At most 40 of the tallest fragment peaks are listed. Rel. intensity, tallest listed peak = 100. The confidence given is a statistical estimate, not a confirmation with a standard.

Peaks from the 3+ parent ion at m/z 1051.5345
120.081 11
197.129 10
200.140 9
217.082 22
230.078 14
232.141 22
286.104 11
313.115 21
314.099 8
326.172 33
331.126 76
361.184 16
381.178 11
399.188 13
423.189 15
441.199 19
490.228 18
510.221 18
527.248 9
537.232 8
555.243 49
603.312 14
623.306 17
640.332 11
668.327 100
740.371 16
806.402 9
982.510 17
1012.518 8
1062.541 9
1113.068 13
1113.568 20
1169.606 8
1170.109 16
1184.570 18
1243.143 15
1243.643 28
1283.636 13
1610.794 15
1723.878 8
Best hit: [Gln->pyro-Glu]-QITDNIFLTTAEVIAQQVSDK[GG]HLEEGR
Reliability: 0.99
Error: +1.0 ppm
Bonds covered: 17 of 26
Protein's organism: Homo sapiens
Observed mass: 3151.582 Da
Residues the ladder does not order: Q1-T3, T10-V13, A15-Q17, S19-D20, G26-R27
Fragment ions: {"immonium F": 120.081, "a2+": 197.129, "internal TD": 217.082, "internal DN": 230.078, "y2+": 232.141, "internal TDN-H2O": 313.115, "b3+": 326.172, "internal TDN": 331.126, "y3+": 361.184, "b4-H2O+": 423.189, "b4+": 441.199, "y4+": 490.228, "a5+": 527.248, "b5-H2O+": 537.232, "b5+": 555.243, "y5+": 603.312, "a6+": 640.332, "b6+": 668.327, "y6+": 740.371, "y7+": 982.510, "y18++": 1062.541, "y19++": 1113.068, "y19++ iso1": 1113.568, "y20++": 1169.606, "y20++ iso1": 1170.109, "y9+": 1184.570, "y21++": 1243.143, "y21++ iso1": 1243.643, "y10+": 1283.636, "y13+": 1610.794, "y14+": 1723.878}

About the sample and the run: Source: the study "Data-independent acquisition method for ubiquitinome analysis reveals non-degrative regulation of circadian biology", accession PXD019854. The biological material was derived from Homo sapiens. Recorded for this sample: strain: U2OS; material: cells; treatment: MG132 (proteasome inhibitor); dose: 10 µM; time: 4 h; medium: DMEM with 10% fetal bovine serum; extract: diGly (K-ε-GG) antibody enrichment; fraction: pool P2. Proteins were digested with trypsin. Instrument: Q Exactive (fragmentation by HCD).